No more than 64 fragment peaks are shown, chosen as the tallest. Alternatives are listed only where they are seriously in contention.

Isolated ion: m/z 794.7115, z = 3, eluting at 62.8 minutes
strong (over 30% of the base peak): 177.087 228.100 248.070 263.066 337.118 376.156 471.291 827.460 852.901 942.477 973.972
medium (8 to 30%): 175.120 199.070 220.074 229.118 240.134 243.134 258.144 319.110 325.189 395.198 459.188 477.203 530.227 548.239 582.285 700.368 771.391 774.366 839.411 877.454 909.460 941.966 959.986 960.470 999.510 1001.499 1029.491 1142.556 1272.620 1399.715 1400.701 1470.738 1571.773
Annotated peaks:
- y2 +SA, 177.087
- y3 +C[Carbamidomethyl], 337.118
- b2 +M[Oxidation]D, 263.066
- b3 +L, 376.156
- b4 +T, 477.203
- b5 +A, 548.239
- b15^2+, 852.901
- b16^2+ +L, 909.460
- b17^2+ +E, 973.972
- y3-H2O, 319.110
- b2-CH4SO, 199.070
- b4-H2O, 459.188
- b5-H2O, 530.227
- b9-H2O, 1029.491
- internal C[Carbamidomethyl]S-CO, 220.074
- internal DL, 229.118
- internal KE-H2O, 240.134
- internal EL, 243.134
- internal C[Carbamidomethyl]S, 248.070
- internal KE, 258.144
Assignment: M[Oxidation]DLTAKELEEERATALEVC[Carbamidomethyl]SA
Assignment confidence: good
Formula: C97H164N26O39S2 | Calculated monoisotopic mass: 2381.1090 Da | Explained intensity: 55%

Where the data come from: The sample under study is from Dreissena polymorpha. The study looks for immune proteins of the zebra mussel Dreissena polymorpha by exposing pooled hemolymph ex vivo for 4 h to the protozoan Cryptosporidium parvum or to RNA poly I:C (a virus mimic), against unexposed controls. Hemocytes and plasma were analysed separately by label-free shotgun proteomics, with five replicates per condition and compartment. Peptides were produced with trypsin as the protease. Measured on Q Exactive HF.